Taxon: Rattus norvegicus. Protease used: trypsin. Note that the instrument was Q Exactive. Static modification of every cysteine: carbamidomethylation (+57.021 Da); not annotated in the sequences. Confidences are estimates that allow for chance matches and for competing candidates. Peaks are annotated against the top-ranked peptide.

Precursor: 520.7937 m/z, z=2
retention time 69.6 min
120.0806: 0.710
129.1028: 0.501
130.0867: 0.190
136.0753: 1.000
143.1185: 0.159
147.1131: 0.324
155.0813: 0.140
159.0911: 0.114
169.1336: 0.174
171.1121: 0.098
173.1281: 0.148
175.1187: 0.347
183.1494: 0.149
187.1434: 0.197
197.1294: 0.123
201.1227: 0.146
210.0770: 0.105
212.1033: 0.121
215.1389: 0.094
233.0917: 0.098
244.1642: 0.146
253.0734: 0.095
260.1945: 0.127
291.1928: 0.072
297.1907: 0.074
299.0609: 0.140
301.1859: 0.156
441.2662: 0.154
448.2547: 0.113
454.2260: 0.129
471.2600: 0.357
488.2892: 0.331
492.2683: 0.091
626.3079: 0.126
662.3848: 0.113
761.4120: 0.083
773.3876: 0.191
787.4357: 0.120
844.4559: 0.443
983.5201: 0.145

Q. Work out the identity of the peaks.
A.
m/z 129.1028: y1-H2O
m/z 130.0867: y1-NH3
m/z 147.1131: y1
m/z 169.1336: a2
m/z 197.1294: b2
m/z 212.1033: int(PGG)
m/z 260.1945: y2
m/z 454.2260: int(PGGIE)
m/z 471.2600: y9²⁺
m/z 488.2892: y4
m/z 787.4357: y7
m/z 844.4559: y8

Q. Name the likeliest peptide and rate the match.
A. VPGGIEPMLK (near certain)

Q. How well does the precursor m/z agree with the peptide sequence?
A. The calculated value is m/z 520.7941, and the resulting error is -0.7 ppm.

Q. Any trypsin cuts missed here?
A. Zero.